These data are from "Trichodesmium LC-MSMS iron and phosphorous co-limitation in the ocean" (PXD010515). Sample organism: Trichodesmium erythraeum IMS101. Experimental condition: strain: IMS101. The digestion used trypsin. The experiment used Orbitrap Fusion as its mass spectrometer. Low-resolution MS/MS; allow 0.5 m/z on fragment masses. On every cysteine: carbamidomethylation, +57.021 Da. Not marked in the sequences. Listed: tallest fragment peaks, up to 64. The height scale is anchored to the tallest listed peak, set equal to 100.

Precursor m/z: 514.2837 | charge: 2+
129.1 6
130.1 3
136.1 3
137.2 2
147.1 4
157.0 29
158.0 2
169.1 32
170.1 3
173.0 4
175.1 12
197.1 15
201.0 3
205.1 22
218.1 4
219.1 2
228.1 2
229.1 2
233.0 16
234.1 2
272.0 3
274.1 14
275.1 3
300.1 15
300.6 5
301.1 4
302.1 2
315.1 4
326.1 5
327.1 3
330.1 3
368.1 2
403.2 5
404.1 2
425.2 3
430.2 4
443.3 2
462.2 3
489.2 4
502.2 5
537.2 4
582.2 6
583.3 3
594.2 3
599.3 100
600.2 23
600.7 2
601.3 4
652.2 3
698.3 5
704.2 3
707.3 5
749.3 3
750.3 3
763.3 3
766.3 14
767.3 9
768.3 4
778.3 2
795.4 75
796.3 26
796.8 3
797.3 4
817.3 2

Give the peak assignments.
157.0 = y1-H2O+, 175.1 = y1+, 205.1 = a2+, 233.0 = b2+, 274.1 = y2+, 300.1 = y5++, 330.1 = b3+, 403.2 = y3+, 502.2 = y4+, 582.2 = y5-NH3+, 583.3 = y5-NH3+ iso1, 599.3 = y5+, 600.2 = y5+ iso1, 698.3 = y6+, 795.4 = y7+, 796.3 = y7+ iso1

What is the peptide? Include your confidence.
TMPVPVEVR
Reliability: near certain

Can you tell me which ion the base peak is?
At m/z 599.3: y5+, corresponding to the last 5 residues (PVEVR), charge 1+.

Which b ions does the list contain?
b2 and b3.

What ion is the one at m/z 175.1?
m/z 175.1 is due to y1+, that is, the last residue (R), charge 1+.